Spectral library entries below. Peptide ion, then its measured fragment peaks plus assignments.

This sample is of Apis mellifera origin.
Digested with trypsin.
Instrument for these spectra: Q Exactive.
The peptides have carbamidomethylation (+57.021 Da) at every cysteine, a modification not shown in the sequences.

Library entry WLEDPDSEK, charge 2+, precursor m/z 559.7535
<pre>
[1017.590,14]
[988.487,6]
[932.415,16] <y8>
[924.396,8]
[923.446,17]
[920.533,15]
[919.517,7]
[888.448,7]
[877.446,19]
[875.483,7]
[853.358,53]
[846.455,7]
[845.483,16]
[844.494,34]
[836.464,29]
[819.330,26] <y7>
[808.436,8]
[801.321,15] <y7-18>
[796.339,6]
[753.342,20]
[739.449,90]
[731.411,37]
[718.331,8]
[700.349,7]
[690.290,15] <y6>
[642.389,16]
[640.265,43]
[636.306,42]
[622.255,24]
[609.318,6]
[602.362,20]
[599.333,13]
[575.266,100] <y5>
[512.211,6]
[507.267,40]
[490.282,8]
[489.272,19]
[478.212,10] <y4>
[436.232,6]
[429.162,13]
[404.737,15]
[389.147,9]
[363.187,32] <y3>
[317.175,51]
[315.166,17]
[300.118,10]
[288.203,30]
[286.140,10]
[285.228,15]
[280.166,24]
[275.171,12]
[273.120,15]
[272.175,40] <a2>
[260.196,15]
[259.122,13]
[258.143,24] <y2-18>
[257.161,17]
[255.149,38]
[244.165,10]
[243.134,13]
[242.150,11]
[240.134,11]
[233.125,18]
[229.118,13]
[228.134,11]
[228.097,13]
[216.098,10]
[215.139,21]
[213.087,19]
[204.134,10]
[203.102,9]
[201.123,15]
[200.142,16]
[200.060,40]
[199.180,11]
[197.128,10]
[187.144,11]
[187.087,13]
[185.092,13]
[175.119,67]
[173.128,12]
[173.093,15]
[170.060,28]
[169.134,13]
[167.081,10]
[162.087,19]
[157.133,10]
[157.097,10]
[155.081,8]
[147.113,51] <y1>
[145.097,10]
[141.102,11]
[136.076,16]
[133.043,16]
[132.081,13]
[131.118,18]
[130.087,27] <y1-17>
[129.102,87] <y1-18>
[120.081,27]
[110.072,23]
</pre>
Reliability: confident, 99%

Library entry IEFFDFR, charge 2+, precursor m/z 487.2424
<pre>
[915.532,2]
[860.386,20] <y6>
[858.538,17]
[857.537,2]
[803.576,8]
[745.464,100]
[744.459,24]
[731.353,34] <y5>
[728.443,2]
[727.451,7]
[708.415,2]
[701.439,2]
[632.381,41]
[631.379,20]
[628.376,9]
[584.281,7] <y4>
[543.338,8]
[531.337,12]
[530.328,7]
[519.248,5]
[472.277,2]
[468.225,2]
[457.268,1]
[450.243,1]
[437.215,2] <y3>
[420.188,1] <y3-17>
[410.174,2] <internal-FFD>
[401.287,5]
[344.181,8]
[326.170,7]
[322.187,58] <y2>
[305.161,4] <y2-17>
[298.177,1]
[295.144,1]
[289.161,2]
[288.202,2]
[281.161,1]
[271.177,5]
[267.149,5]
[249.124,1]
[243.134,11] <b2>
[235.107,2]
[231.097,2]
[229.117,2]
[227.175,21]
[215.139,27] <a2>
[211.144,1]
[201.123,2]
[199.180,46]
[197.129,5]
[190.096,1]
[187.145,2]
[183.149,5]
[175.119,31] <y1>
[159.092,1]
[158.093,5] <y1-17>
[147.113,2]
[136.076,5]
[130.087,3]
[129.103,11]
[120.081,33] <Imm-F>
[116.070,1]
[115.087,1]
[112.087,1] <Imm-R-17>
[110.072,5]
</pre>
Reliability: confident, 99%

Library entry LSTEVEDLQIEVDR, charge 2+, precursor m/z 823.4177
<pre>
[1645.769,100]
[1344.649,6] <y11>
[1217.641,19]
[1215.608,36] <y10>
[1117.546,21]
[1116.558,39] <y9>
[1030.562,7]
[988.508,4]
[987.521,25] <y8>
[951.420,6]
[944.543,4]
[872.482,21] <y7>
[830.453,24]
[788.430,4]
[759.401,7] <y6>
[712.288,6]
[712.169,3]
[631.335,6] <y5>
[628.298,5]
[549.301,5]
[531.206,4]
[518.255,14] <y4>
[431.211,5] <b4>
[428.255,3]
[418.126,12]
[417.202,3]
[413.204,3] <b4-18>
[411.229,3]
[400.115,14]
[395.684,2]
[389.212,5] <y3>
[358.175,3]
[343.198,4]
[333.959,2]
[329.181,17]
[329.081,4]
[311.170,10]
[301.188,4]
[300.115,3]
[294.180,10]
[284.160,9] <b3-18>
[276.133,4]
[270.023,2]
[245.077,2]
[242.149,3]
[233.164,5]
[231.097,4]
[216.098,15]
[215.138,5]
[213.085,4]
[201.123,11] <b2>
[198.087,3]
[197.129,4]
[188.103,3]
[187.144,20]
[185.092,3]
[180.613,2]
[175.118,14] <y1>
[173.128,3] <a2>
[169.133,5]
[159.092,3]
[147.113,5]
[136.076,11]
[130.086,5]
[129.102,9]
[120.081,15]
[110.072,5]
</pre>
Reliability: confident, 99%